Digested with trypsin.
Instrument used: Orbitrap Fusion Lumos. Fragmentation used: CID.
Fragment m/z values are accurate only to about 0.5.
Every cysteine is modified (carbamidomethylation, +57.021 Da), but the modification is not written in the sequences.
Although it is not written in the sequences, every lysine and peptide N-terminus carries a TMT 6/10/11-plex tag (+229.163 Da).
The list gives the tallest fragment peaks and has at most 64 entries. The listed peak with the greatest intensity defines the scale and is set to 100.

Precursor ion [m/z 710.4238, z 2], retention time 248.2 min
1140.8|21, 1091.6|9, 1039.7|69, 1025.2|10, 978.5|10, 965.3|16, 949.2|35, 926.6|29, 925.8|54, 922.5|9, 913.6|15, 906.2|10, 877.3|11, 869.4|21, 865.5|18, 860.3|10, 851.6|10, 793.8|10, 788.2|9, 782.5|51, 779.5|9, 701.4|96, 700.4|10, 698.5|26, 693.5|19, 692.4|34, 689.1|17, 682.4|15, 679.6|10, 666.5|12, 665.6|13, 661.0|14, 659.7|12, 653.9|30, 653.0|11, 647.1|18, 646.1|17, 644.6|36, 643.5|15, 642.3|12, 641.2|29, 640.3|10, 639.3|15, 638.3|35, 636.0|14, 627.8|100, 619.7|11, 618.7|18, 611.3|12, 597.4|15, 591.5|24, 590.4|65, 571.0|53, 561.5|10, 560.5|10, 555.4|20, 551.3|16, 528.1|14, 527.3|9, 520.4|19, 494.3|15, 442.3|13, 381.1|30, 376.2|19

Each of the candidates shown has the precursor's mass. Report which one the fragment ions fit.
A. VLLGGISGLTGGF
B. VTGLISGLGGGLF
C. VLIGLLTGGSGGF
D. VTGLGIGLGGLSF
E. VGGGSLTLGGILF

VLLGGISGLTGGF, choice A. Matched fragment ions of the b and y series: 14 for A, 1 for B, 6 for C, 1 for D and 3 for E.

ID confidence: 99%
Fragment matches: 701.4 p-H2O^2+ | 1039.7 b9 | 782.5 b6 | 638.3 y7 | 381.1 y4 | 1140.8 b10 | 555.4 b3 | 865.5 y10 | 551.3 y6 | 639.3 y7 isotope | 494.3 y5 | 442.3 b2 | 851.6 b7-H2O | 978.5 y11 | 1091.6 y12 | 527.3 a3